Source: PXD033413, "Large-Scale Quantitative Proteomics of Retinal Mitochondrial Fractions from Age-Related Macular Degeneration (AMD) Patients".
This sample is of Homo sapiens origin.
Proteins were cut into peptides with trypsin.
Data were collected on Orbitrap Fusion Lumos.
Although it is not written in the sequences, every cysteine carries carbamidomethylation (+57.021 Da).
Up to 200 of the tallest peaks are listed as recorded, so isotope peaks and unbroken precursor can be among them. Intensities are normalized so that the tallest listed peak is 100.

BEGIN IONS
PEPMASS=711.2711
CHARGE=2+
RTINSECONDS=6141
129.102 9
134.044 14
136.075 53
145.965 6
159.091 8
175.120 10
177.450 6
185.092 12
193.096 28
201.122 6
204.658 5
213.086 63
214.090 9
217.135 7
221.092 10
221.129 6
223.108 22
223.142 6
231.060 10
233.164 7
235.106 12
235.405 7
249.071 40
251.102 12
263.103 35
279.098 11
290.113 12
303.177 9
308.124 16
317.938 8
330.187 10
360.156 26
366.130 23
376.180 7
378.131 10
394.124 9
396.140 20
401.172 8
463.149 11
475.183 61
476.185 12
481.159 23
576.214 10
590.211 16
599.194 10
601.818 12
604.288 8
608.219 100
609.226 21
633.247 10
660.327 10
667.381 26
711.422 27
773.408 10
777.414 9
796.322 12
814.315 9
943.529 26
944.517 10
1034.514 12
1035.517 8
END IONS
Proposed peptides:
- GYSYDDIPDFDD (0.99)
Formula: C63H80N12O26
Calculated mass: 1420.5307 Da
Precursor error: -2.1 ppm
Intensity explained: 50%
Bonds covered: 6 of 11
Organism: Homo sapiens
Order not fixed by the main ion series: G1-Y2, Y4-I7, P8-D9
Assigned peaks: 608.219 = y5; 475.183 = internal PDFD; 136.075 = immonium Y; 249.071 = y2; 193.096 = a2; 360.156 = internal PDF; 481.159 = internal SYDD; 366.130 = internal SYD; 609.226 = y5 iso1; 396.140 = y3; 308.124 = b3; 590.211 = y5-18; 134.044 = y1; 476.185 = internal PDFD iso1; 290.113 = b3-18; 796.322 = b7-18; 231.060 = y2-18; 378.131 = y3-18; 221.092 = b2; 394.124 = internal YDD